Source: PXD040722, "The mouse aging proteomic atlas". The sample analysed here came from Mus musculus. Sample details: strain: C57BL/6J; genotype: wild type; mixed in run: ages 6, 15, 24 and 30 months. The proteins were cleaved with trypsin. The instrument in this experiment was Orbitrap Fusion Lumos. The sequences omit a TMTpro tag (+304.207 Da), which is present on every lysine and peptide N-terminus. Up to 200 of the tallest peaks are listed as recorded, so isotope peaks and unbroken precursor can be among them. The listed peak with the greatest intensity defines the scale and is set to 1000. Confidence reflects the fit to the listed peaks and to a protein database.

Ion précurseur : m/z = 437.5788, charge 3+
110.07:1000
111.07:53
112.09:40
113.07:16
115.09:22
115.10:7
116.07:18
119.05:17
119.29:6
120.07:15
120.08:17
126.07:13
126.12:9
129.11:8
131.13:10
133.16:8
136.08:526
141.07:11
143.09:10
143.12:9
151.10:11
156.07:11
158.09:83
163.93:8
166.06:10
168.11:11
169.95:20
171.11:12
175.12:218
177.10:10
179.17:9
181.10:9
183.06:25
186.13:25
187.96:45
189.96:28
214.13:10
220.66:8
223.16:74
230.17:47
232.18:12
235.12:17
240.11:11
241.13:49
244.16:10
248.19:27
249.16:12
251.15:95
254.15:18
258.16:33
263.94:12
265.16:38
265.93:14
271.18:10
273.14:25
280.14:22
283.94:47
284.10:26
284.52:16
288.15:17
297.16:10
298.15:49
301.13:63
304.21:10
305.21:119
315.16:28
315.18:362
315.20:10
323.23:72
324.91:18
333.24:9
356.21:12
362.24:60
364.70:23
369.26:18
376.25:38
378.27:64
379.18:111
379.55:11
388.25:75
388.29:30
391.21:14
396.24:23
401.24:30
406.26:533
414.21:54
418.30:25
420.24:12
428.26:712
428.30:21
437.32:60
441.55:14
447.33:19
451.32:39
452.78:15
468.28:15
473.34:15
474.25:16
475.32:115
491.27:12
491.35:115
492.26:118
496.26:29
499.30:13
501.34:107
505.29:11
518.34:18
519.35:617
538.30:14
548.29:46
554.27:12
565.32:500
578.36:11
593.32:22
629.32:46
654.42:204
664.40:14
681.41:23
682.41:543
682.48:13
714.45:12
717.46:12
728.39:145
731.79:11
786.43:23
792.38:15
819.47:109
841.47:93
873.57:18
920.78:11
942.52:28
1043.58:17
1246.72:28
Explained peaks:
- y1 +R, 175.12
- y3 +GM[+15.9949], 379.18
- y4 +L, 492.26
- y5 +H, 629.32
- y5++, 315.16
- y6 +Y, 792.38
- b1 +T, 406.26
- b2 +L, 519.35
- b3 +Y, 682.41
- b4 +H, 819.47
- y1-NH3, 158.09
- y2-CH4SO, 258.16
- y3-CH4SO, 315.18
- y4-CH4SO, 428.26
- y4-H2O, 474.25
- y5-CH4SO, 565.32
- y6-CH4SO, 728.39
- y7-CH4SO, 841.47
- b2-H2O, 501.34
- b3-H2O, 664.40
- a1, 378.27
- a2, 491.35
- a3, 654.42
- int(LG-CO), 143.12
- int(LG), 171.11
- int(HL-CO), 223.16
- int(HL), 251.15
- int(YH-CO), 273.14
- int(YH), 301.13
- int(LYH), 414.21
- immonium H, 110.07
- immonium R-NH3, 112.09
- immonium R, 129.11
- immonium Y, 136.08
- cleaved tag, 305.21
- tag reporter, 126.12
- immonium H isotope, 111.07
Candidate sequences: {"TLYHLGM[+15.9949]R": "99%"}
PTMs: oxidation on M7
Precursor error: +0.6 ppm
Intensity explained: 77%
Backbone bonds with an ion: 6 of 7
Source protein: Dipeptidase 1 (Dpep1, P31428)
Taxon: Mus musculus
Precursor neutral mass: 1309.715 Da
Order not shown by the fragments: G6-M7